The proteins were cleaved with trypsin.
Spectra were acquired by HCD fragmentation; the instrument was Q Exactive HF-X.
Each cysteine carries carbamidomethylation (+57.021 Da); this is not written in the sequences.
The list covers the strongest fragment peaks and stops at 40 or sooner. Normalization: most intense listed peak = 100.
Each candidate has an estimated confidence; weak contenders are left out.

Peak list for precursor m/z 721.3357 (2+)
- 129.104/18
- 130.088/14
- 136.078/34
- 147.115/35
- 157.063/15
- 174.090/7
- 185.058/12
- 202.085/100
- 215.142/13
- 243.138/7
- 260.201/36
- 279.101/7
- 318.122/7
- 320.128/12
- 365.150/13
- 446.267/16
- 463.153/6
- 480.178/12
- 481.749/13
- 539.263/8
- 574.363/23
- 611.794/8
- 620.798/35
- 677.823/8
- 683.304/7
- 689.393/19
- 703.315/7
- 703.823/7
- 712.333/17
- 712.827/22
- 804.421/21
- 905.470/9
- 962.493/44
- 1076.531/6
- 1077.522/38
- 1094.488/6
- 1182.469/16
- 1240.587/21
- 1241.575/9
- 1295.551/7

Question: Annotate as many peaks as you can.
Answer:
* 147.115 = y1 +K
* 260.201 = y2 +I
* 446.267 = y4 +GE
* 574.363 = y5 +K
* 689.393 = y6 +D
* 804.421 = y7 +N(+0.98)
* 905.470 = y8 +T
* 962.493 = y9 +G
* 481.749 = y9^2
* 1077.522 = y10 +D
* 539.263 = y10^2
* 1240.587 = y11 +Y
* 620.798 = y11^2
* 677.823 = y12^2 +N
* 202.085 = b2 +SN
* 365.150 = b3 +Y
* 480.178 = b4 +D
* 1182.469 = b11
* 1295.551 = b12 +I
* 129.104 = y1-H2O
* 130.088 = y1-NH3
* 611.794 = y11-H2O^2
* 185.058 = b2-NH3
* 463.153 = b4-NH3
* 174.090 = a2
* 712.333 = precursor-H2O^2
* 712.827 = precursor-NH3^2
* 215.142 = int. EI-CO
* 243.138 = int. EI
* 279.101 = int. YD
* 136.078 = immonium Y

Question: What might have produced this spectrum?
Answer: SNYDGTN(+0.98)DKGEIK [0.99]

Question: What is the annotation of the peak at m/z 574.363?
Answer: The ion y5 accounts for m/z 574.363: the last 5 residues (KGEIK), charge 1+.

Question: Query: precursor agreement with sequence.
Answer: The calculated m/z equals 721.3257; accordingly, the error equals +13.8 ppm.